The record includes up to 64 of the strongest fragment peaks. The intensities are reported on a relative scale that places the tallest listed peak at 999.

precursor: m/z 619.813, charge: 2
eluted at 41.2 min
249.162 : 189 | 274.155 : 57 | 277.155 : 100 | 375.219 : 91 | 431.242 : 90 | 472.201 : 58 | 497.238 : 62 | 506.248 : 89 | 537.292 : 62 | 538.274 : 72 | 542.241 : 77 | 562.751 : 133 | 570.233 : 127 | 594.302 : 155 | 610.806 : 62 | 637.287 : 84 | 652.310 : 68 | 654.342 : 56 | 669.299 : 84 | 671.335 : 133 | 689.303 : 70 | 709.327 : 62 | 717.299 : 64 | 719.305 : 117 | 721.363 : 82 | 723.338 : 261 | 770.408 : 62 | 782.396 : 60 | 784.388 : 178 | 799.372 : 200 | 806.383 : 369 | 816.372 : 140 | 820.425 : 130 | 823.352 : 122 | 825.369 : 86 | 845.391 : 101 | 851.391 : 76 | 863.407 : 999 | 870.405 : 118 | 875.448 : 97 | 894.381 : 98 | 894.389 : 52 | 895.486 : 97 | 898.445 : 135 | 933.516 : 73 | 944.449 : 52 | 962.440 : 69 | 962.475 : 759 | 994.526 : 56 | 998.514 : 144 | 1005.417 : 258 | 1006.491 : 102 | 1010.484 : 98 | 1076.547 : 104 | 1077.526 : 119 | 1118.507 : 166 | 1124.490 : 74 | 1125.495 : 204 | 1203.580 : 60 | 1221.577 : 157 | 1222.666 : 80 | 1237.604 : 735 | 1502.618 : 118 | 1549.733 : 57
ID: YLVGPDYHFK
Assignment confidence: 0.99
PTMs: none
Matched intensity: 33%
Bond coverage: 7 of 9
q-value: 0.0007
Precursor neutral mass: 1237.611 Da
Order not shown by the fragments: H8-K10
Fragment ions: 863.407 y7+, 962.475 y8+, 806.383 y6+, 249.162 a2+, 594.302 y4+, 845.391 y7-H2O+, 277.155 b2+, 431.242 y3+, 538.274 y9++, 709.327 y5+, 610.806 precursor-H2O++, 944.449 y8-H2O+

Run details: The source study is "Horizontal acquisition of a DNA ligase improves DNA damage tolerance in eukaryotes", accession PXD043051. The sample material stems from Adineta vaga. Conditions of this sample: material: whole animal soluble protein extract. The digesting enzyme was trypsin. These spectra were measured on timsTOF Pro.